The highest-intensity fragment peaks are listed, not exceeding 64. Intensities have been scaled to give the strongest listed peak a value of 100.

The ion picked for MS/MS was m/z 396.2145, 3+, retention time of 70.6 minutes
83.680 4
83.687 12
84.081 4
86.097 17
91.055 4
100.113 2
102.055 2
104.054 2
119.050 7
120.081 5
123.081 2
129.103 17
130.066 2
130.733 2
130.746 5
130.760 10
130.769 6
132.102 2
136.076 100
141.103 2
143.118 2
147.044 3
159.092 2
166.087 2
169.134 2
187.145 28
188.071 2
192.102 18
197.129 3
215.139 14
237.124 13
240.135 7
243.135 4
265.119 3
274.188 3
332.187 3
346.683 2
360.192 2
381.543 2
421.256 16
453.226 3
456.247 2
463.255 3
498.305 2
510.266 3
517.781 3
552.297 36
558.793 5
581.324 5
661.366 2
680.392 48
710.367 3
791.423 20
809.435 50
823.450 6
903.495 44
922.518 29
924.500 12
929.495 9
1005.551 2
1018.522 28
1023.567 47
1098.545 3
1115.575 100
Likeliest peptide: YTLEKMFRV 0.99
Chemical formula: C55H87N13O14S | Error: +0.0 ppm | Backbone bonds with an ion: 7 of 8 | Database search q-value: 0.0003 | Taxon: Homo sapiens | Measured neutral mass: 1185.622 Da | Order not fixed by the main ion series: R8-V9
Assigned peaks:
274.188 → y2
421.256 → y3
552.297 → y4
680.392 → y5
809.435 → y6
922.518 → y7
1023.567 → y8
265.119 → b2
332.187 → y5-NH3^2
791.423 → y6-H2O
1005.551 → y8-H2O
360.192 → b3-H2O
237.124 → a2
187.145 → internal-TL-CO
197.129 → internal-TL-H2O
215.139 → internal-TL
243.135 → internal-LE
84.081 → imm(K-NH3)
86.097 → imm(L/I)
102.055 → imm(E)
104.054 → imm(M)
120.081 → imm(F)
136.076 → imm(Y)

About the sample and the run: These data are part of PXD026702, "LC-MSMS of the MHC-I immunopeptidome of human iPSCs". The origin of the sample is Homo sapiens. The peptides went into the measurement without being digested by a protease. Spectra were acquired on Q Exactive HF.